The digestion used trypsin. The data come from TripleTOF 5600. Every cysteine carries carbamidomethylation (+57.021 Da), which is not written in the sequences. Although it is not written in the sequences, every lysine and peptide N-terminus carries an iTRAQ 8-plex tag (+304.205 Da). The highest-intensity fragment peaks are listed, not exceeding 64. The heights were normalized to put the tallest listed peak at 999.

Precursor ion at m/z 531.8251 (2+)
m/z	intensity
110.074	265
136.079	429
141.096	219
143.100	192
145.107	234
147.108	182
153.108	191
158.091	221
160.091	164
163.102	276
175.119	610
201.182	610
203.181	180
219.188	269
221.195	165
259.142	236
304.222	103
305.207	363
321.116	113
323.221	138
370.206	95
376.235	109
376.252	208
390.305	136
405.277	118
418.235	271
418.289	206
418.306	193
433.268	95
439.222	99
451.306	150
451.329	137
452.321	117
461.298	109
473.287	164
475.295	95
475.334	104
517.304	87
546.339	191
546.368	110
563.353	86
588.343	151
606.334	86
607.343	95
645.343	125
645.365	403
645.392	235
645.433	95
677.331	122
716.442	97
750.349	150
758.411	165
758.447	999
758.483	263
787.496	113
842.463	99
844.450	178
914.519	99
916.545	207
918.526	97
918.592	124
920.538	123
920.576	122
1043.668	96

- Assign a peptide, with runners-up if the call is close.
  IGAVAATR (0.95)

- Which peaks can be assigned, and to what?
  158.09 -> y1-NH3, 175.12 -> y1, 259.14 -> y2-NH3, 390.31 -> a1, 418.24 -> y4, 418.29 -> b1, 517.30 -> y5, 588.34 -> y6, 645.37 -> y7, 645.43 -> b4, 787.50 -> b6

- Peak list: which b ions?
  b1, b4 and b6.

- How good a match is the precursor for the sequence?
  The computed m/z is 531.8323; the error is therefore -13.5 ppm.